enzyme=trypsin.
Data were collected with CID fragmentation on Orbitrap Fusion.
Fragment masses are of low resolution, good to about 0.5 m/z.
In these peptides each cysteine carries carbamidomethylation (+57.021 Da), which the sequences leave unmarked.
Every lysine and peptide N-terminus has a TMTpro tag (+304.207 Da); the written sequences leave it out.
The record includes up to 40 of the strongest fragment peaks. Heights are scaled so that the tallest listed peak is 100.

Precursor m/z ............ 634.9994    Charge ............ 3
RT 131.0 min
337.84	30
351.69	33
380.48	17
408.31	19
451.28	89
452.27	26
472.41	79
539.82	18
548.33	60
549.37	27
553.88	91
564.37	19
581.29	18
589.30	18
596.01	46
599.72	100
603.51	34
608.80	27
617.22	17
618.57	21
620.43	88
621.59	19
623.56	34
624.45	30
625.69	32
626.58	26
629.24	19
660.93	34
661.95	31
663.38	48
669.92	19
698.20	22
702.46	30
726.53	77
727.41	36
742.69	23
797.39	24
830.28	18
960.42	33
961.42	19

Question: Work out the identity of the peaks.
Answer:
ion	m/z
y5	698.20
y6 +V	797.39
y7 +Y	960.42
b2 +HF	589.30
b3 +I	702.46
b3^2	351.69
b4^2 +I	408.31
b5^2 +Q	472.41
b6^2 +Y	553.88
b7^2 +V	603.51
b8^2 +D	660.93
y3-H2O	451.28
precursor-H2O^3	629.24
y3-H2O+i	452.27
y7+i	961.42

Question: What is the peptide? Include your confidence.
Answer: HFIIQYVDNMYR (confidence 99%)

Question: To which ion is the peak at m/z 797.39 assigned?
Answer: m/z 797.39 is y6: the last 6 residues (VDNMYR), charge 1+.

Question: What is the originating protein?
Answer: Tyrosine-protein kinase Fer (FER, P16591), residues 504 to 515.

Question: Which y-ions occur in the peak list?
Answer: y5, y6 and y7.